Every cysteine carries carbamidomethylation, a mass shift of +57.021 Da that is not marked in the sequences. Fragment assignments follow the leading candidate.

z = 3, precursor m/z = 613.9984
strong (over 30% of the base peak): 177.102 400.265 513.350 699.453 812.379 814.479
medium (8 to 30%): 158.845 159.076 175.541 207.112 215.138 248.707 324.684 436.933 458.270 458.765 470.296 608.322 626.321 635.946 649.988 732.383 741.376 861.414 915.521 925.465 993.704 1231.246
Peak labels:
400.265 → y3
513.350 → y4
699.453 → y6
814.479 → y7
915.521 → y8
458.270 → y8^2+
626.321 → b6
812.379 → b8
925.465 → b9
608.322 → parent-17^3+
215.138 → int LT
Proposed peptide: (+26)-KGDGEIEGLTDSVLPRK
Probability correct: 40%
Could also be: none
Precursor neutral mass: 1838.973 Da

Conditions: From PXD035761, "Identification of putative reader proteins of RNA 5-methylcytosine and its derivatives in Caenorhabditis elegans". Source species: Caenorhabditis elegans. Experimental condition: material: whole worm lysate, RNA bait pulldown; time: gravid adult; medium: NGM plates with E. coli HB101. Cleavage enzyme: trypsin. Source instrument: Q Exactive. Fragment m/z values are singly charged equivalents where a charge could be assigned, and as recorded otherwise.